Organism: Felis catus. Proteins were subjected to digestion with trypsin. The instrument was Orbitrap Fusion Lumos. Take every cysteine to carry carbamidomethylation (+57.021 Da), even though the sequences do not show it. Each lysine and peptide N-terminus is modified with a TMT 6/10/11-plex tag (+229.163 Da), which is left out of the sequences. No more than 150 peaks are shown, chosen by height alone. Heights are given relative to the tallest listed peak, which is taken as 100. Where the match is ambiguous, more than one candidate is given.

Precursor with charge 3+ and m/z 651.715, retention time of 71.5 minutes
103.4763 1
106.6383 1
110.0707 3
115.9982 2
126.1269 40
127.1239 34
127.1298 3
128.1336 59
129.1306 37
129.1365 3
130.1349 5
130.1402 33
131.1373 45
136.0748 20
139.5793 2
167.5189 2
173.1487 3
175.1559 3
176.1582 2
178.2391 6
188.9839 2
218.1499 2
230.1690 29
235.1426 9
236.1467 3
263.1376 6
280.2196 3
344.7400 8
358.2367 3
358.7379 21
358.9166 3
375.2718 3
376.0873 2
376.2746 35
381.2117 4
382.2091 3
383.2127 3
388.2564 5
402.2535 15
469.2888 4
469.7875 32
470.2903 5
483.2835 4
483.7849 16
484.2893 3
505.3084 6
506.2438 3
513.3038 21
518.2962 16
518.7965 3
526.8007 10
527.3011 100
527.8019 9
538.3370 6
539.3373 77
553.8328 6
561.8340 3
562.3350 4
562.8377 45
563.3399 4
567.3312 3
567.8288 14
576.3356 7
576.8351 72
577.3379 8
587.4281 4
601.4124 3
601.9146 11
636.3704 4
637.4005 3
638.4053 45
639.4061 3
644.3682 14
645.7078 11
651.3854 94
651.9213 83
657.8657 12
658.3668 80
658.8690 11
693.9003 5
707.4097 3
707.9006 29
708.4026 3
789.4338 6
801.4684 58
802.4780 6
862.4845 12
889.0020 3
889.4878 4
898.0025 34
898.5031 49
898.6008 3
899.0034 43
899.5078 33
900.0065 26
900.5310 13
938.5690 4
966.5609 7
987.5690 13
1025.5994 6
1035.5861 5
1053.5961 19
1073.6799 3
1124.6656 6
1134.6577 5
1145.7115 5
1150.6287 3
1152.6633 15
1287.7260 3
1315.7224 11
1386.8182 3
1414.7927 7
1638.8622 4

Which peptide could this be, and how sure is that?
KESYSVYVYK [firm, 99%]

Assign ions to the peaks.
126.1269 (reporter); 127.1239 (reporter); 127.1298 (reporter); 128.1336 (reporter); 129.1306 (reporter); 129.1365 (reporter); 130.1349 (reporter); 130.1402 (reporter); 131.1373 (reporter); 136.0748 (imm Y); 230.1690 (cleaved tag); 235.1426 (int(VY-CO)); 236.1467 (int(VY-CO)+i); 263.1376 (int(VY)); 358.7379 (b_2²⁺); 376.2746 (y_1); 402.2535 (b_3²⁺); 483.7849 (b_4²⁺); 484.2893 (b_4²⁺+i); 518.2962 (b_5-H2O²⁺); 518.7965 (b_5-H2O²⁺+i); 527.3011 (b_5²⁺); 527.8019 (b_5²⁺+i); 539.3373 (y_2); 567.8288 (b_6-H2O²⁺); 576.8351 (b_6²⁺); 577.3379 (b_6²⁺+i); 587.4281 (b_1); 638.4053 (y_3); 639.4061 (y_3+i); 645.7078 (prec-H2O³⁺); 658.3668 (b_7²⁺); 658.8690 (b_7²⁺+i); 707.9006 (b_8²⁺); 708.4026 (b_8²⁺+i); 789.4338 (b_9²⁺); 801.4684 (y_4); 802.4780 (y_4+i); 900.5310 (y_5); 938.5690 (a_4); 966.5609 (b_4); 987.5690 (y_6); 1025.5994 (a_5); 1035.5861 (b_5-H2O); 1053.5961 (b_5); 1124.6656 (a_6); 1134.6577 (b_6-H2O); 1150.6287 (y_7); 1152.6633 (b_6); 1287.7260 (a_7); 1315.7224 (b_7); 1414.7927 (b_8)

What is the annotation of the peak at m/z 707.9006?
Ion: b_8²⁺. m/z: 707.9006. Corresponds to the first 8 residues (KESYSVYV), charge 2+.

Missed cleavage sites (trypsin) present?
Yes, 1: after K1.

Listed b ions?
b1, b2, b3, b4, b5, b6, b7, b8 and b9.